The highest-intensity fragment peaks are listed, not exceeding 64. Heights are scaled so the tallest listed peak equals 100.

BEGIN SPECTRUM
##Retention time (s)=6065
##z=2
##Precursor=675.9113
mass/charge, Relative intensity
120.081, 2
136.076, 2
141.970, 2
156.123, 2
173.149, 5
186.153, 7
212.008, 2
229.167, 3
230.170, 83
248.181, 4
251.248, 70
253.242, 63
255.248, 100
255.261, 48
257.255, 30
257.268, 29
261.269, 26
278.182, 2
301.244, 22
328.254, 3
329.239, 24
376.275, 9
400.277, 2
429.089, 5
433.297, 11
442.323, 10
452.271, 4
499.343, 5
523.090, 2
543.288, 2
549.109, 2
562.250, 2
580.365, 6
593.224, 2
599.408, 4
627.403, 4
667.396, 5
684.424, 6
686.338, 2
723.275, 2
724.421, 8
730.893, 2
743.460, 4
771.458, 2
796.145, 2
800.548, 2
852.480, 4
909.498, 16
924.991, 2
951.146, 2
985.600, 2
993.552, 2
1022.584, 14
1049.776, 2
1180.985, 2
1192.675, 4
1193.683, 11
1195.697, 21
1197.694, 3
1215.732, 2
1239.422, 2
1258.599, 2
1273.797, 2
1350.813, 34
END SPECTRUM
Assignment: (tmt)-VLGQGSFGK(tmt), probability 0.99
Modifications: a TMT 6/10/11-plex tag on the N-terminus and a TMT 6/10/11-plex tag on K9
Chemical formula: C56[13C]8H105N13[15N]2O16
Calculated mass: 1349.8073 Da
Mass error: +0.6 ppm
Cleavages seen: 8 of 8
Neutral mass: 1349.808 Da
Order not shown by the fragments: none
Matched peaks: 376.275 -> y1; 433.297 -> y2; 580.365 -> y3; 667.396 -> y4; 724.421 -> y5; 852.480 -> y6; 909.498 -> y7; 1022.584 -> y8; 329.239 -> b1; 442.323 -> b2; 499.343 -> b3; 627.403 -> b4; 684.424 -> b5; 771.458 -> b6; 301.244 -> a1; 599.408 -> a4; 743.460 -> a6; 1350.813 -> prec; 120.081 -> immonium F; 230.170 -> intact tag

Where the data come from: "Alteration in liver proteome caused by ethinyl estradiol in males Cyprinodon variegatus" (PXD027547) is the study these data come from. Source organism: Cyprinodon variegatus. Recorded for this sample: run type: fraction series; material: liver; sex: male; TMT mix: 5 ethinyl estradiol 100 ng/L pools and 5 solvent control (DMSO) pools; time: 7 days exposure. The protein sample was treated with trypsin for digestion. Acquisition was done on LTQ Orbitrap Elite.